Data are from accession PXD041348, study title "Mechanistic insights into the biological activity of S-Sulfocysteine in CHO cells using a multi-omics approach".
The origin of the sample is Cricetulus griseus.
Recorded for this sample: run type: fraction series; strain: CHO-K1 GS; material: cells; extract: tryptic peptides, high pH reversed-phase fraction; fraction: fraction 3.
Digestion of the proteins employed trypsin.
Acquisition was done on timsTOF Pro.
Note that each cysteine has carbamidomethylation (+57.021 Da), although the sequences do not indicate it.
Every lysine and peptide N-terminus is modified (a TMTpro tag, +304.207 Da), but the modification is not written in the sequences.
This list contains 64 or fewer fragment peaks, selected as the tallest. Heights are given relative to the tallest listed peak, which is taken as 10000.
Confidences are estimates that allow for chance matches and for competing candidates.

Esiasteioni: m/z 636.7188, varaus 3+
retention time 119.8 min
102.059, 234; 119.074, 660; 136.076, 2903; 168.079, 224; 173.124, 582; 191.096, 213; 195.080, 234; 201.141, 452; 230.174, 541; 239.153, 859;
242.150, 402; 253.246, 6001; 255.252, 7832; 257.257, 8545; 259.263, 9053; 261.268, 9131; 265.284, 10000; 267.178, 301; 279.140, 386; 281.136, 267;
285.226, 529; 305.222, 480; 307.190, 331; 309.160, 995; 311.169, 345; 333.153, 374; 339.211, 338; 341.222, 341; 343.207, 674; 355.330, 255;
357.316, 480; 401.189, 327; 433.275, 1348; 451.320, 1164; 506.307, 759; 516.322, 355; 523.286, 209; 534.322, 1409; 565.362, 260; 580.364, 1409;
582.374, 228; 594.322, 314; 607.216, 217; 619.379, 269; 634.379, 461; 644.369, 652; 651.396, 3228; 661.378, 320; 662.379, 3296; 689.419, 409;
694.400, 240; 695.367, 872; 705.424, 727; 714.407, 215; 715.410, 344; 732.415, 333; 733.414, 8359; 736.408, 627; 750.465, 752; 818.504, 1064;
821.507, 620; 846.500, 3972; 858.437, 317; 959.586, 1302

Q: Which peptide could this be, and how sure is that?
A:
1) QTQAILQAVAEK, probability 99%

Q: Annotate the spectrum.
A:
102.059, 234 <unknown>; 119.074, 660 <unknown>; 136.076, 2903 <unknown>; 168.079, 224 <unknown>; 173.124, 582 <unknown>; 191.096, 213 <unknown>; 195.080, 234 <unknown>; 201.141, 452 <unknown>; 230.174, 541 <unknown>; 239.153, 859 <unknown>;
242.150, 402 <internal-AVA>; 253.246, 6001 <unknown>; 255.252, 7832 <unknown>; 257.257, 8545 <unknown>; 259.263, 9053 <unknown>; 261.268, 9131 <unknown>; 265.284, 10000 <unknown>; 267.178, 301 <unknown>; 279.140, 386 <unknown>; 281.136, 267 <unknown>;
285.226, 529 <unknown>; 305.222, 480 <unknown>; 307.190, 331 <unknown>; 309.160, 995 <unknown>; 311.169, 345 <unknown>; 333.153, 374 <unknown>; 339.211, 338 <unknown>; 341.222, 341 <unknown>; 343.207, 674 <unknown>; 355.330, 255 <unknown>;
357.316, 480 <unknown>; 401.189, 327 <unknown>; 433.275, 1348 <b1>; 451.320, 1164 <y1>; 506.307, 759 <unknown>; 516.322, 355 <unknown>; 523.286, 209 <unknown>; 534.322, 1409 <b2>; 565.362, 260 <unknown>; 580.364, 1409 <y2>;
582.374, 228 <unknown>; 594.322, 314 <unknown>; 607.216, 217 <unknown>; 619.379, 269 <unknown>; 634.379, 461 <a3>; 644.369, 652 <b3-H2O>; 651.396, 3228 <y3>; 661.378, 320 <unknown>; 662.379, 3296 <b3>; 689.419, 409 <unknown>;
694.400, 240 <unknown>; 695.367, 872 <unknown>; 705.424, 727 <a4>; 714.407, 215 <unknown>; 715.410, 344 <b4-H2O>; 732.415, 333 <unknown>; 733.414, 8359 <b4>; 736.408, 627 <unknown>; 750.465, 752 <y4>; 818.504, 1064 <a5>;
821.507, 620 <y5>; 846.500, 3972 <b5>; 858.437, 317 <unknown>; 959.586, 1302 <b6>

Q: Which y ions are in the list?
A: y1, y2, y3, y4 and y5.